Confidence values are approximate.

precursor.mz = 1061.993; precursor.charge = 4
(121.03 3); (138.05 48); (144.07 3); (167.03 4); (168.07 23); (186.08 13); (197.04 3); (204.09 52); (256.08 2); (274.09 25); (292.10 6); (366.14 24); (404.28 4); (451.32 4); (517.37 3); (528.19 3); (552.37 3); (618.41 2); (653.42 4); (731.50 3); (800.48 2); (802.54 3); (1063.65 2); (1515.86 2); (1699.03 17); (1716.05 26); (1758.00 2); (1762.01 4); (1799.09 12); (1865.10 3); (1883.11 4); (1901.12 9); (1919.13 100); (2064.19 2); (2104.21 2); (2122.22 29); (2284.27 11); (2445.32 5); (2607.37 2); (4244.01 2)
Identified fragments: 451.32 (y1 +K[TMTpro]); 552.37 (y2 +T); 653.42 (y3 +T); 800.48 (y4 +F); 404.28 (b1 +[TMTpro]-V); 517.37 (b2 +L); 618.41 (b3 +T); 731.50 (b4 +L); 802.54 (b5 +A); 1063.65 (b7 +NF); 138.05 (oxonium HexNAc fragment); 144.07 (oxonium HexNAc fragment); 168.07 (oxonium HexNAc-2H2O); 186.08 (oxonium HexNAc-H2O); 204.09 (oxonium HexNAc); 274.09 (oxonium NeuAc-H2O); 292.10 (oxonium NeuAc); 366.14 (oxonium HexHexNAc); 528.19 (oxonium Hex2HexNAc); 1716.05 (Y0); 1919.13 (Y1); 2122.22 (Y2); 2284.27 (Y3)
Putative IDs: {"[TMTpro]-VLTLANFTTK[TMTpro] with an N-glycan of about 2529 Da, composition not settled": "90%"}

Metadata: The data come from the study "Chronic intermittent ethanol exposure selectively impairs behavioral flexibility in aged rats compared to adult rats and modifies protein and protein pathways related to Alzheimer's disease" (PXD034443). Species: Rattus norvegicus. Conditions of this sample: material: hippocampus; time: young adult (8 weeks old at start); tmt mix: ethanol gavage and water gavage rats; fraction: 16. For digestion, trypsin was used. Instrument of acquisition: Q Exactive HF.